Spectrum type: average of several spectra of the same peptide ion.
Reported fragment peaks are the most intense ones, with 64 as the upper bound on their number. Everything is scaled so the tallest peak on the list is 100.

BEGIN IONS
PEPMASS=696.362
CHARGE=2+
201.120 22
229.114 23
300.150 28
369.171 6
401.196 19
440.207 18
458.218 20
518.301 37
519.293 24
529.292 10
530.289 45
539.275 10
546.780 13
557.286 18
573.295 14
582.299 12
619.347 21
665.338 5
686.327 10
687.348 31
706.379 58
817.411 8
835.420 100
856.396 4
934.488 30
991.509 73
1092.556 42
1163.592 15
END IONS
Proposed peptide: DLATGVESTPFVR
Estimated probability: 0.99
PTMs: none | Elemental formula: C61H98N16O21 | Share of listed intensity explained: 89% | Cleavages seen: 8 of 12 | Residues the ladder does not order: D1-L2, P10-R13
Ions assigned:
ion	m/z
y4	518.301
y5	619.347
y6	706.379
y7	835.420
y8	934.488
y9	991.509
y10	1092.556
y10^2	546.780
y11	1163.592
y11^2	582.299
b2	229.114
b3	300.150
b4	401.196
b5	458.218
b6	557.286
b7	686.327
y7-H2O	817.411
y11-H2O^2	573.295
b5-H2O	440.207
b6-H2O	539.275
b9-H2O	856.396
a2	201.120
a6	529.292
prec-H2O^2	687.348

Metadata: The material is from Zea mays. Precursor fragmentation: CID.